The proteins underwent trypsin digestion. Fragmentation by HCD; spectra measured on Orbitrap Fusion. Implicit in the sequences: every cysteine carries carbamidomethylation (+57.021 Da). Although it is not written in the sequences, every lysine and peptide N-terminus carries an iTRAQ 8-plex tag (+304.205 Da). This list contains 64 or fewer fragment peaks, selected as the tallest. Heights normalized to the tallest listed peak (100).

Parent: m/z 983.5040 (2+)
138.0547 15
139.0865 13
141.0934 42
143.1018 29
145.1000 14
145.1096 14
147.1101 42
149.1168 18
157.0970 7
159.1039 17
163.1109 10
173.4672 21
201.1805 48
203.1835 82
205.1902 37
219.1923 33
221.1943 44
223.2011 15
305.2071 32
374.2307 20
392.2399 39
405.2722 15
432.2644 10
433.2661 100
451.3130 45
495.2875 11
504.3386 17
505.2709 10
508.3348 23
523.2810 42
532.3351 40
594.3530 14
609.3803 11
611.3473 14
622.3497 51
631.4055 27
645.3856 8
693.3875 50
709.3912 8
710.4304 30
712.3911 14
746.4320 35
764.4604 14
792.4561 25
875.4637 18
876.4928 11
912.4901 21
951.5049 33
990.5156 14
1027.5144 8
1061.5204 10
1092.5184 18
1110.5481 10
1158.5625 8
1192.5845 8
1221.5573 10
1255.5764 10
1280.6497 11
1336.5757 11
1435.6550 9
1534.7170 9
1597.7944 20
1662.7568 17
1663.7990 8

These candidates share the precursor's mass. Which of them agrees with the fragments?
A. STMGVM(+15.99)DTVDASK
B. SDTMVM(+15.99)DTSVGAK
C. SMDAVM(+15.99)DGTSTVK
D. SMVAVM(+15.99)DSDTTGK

Answer: D
Matches among the b and y ions: 3 for A, 2 for B, 3 for C and 11 for D.

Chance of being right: 0.99
Explained peaks:
451.3130 y1
508.3348 y2
609.3803 y3
710.4304 y4
912.4901 y6
1027.5144 y7
392.2399 b1
523.2810 b2
622.3497 b3
693.3875 b4
792.4561 b5
1110.5481 y8-CH4SO
1280.6497 y10-CH4SO
505.2709 b2-H2O
990.5156 b7-CH4SO
495.2875 a2
594.3530 a3
764.4604 a5
951.5049 parent-CH4SO^2